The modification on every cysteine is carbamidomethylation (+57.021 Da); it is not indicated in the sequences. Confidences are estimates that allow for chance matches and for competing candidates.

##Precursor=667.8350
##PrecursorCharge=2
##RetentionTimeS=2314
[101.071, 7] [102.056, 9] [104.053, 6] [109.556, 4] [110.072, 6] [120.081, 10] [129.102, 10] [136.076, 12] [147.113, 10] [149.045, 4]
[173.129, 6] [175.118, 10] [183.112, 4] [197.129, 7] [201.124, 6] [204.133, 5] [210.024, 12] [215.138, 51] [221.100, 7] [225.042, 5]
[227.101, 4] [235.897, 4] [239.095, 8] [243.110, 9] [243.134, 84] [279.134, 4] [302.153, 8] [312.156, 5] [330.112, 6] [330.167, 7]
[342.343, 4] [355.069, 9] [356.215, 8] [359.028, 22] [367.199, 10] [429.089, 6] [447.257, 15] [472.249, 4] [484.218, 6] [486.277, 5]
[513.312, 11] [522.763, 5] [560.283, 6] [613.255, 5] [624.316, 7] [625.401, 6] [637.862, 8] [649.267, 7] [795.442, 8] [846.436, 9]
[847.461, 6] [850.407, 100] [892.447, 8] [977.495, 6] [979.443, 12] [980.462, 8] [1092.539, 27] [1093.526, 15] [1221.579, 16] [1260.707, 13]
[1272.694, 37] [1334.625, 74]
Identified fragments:
imm(E)	102.056
y1-18	129.102
imm(Y)	136.076
y1	147.113
y2	204.133
a2	215.138
int. EP	227.101
b2	243.134
b3	356.215
y3	367.199
int. PEWA	484.218
y5	624.316
y7	850.407
y8	979.443
y9	1092.539
y10	1221.579
Plausible peptides:
- LEIEPEWAYGK (confident)
Chemical formula: C63H91N13O19
Calculated monoisotopic mass: 1333.6554 Da
Error: +0.0 ppm
Measured neutral mass: 1333.655 Da
Order not fixed by the main ion series: P5-E6, W7-A8

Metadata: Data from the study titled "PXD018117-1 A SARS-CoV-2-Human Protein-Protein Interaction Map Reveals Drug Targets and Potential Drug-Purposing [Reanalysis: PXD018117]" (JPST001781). Affinity-purification mass spectrometry was used to map physical interactions between 26 SARS-CoV-2 proteins, used as baits, and human host proteins in cultured human cells, to find druggable host factors. Digestion was done with trypsin. Analysis was carried out on Q Exactive Plus.